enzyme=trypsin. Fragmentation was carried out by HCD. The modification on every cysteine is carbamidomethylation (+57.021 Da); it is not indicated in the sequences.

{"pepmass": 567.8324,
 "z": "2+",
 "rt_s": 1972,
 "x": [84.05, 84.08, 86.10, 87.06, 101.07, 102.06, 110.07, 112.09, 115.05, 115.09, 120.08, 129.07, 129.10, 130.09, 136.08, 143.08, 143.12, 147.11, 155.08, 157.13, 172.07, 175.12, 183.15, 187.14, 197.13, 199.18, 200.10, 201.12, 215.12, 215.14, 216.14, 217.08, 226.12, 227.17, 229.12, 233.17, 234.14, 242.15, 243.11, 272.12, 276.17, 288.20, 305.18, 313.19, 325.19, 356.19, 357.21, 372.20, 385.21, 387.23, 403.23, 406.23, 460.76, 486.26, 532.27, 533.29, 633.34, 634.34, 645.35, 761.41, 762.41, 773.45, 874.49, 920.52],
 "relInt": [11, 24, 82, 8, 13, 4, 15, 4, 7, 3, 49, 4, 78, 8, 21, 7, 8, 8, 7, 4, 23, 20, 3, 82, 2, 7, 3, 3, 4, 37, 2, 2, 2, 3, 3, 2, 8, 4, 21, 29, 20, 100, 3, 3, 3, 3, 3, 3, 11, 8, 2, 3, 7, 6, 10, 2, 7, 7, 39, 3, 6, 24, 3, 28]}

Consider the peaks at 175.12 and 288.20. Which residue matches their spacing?
A gap of 113.08 fits leucine or isoleucine (L/I), residue mass 113.08.

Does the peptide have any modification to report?
None.

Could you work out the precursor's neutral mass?
Neutral mass = 2 × (m/z − 1.00728) = 1133.650 Da.

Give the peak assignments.
y1: 175.12
y2: 288.20
y3: 403.23
y4: 532.27
y5: 645.35
y6: 773.45
y6(2+): 387.23
y7: 920.52
y7(2+): 460.76
b2: 215.14
b2-H2O: 197.13
a2: 187.14
int DL-CO: 201.12
int DL: 229.12
int FK: 276.17
int KLED: 486.26
E-H2O immonium: 84.05
K-NH3 immonium: 84.08
L/I immonium: 86.10
E immonium: 102.06
R-NH3 immonium: 112.09
F immonium: 120.08

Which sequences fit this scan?
TLFKLEDLR [0.99]

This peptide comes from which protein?
Unconventional myosin-Ib (MYO1B, O43795), residues 692 to 700.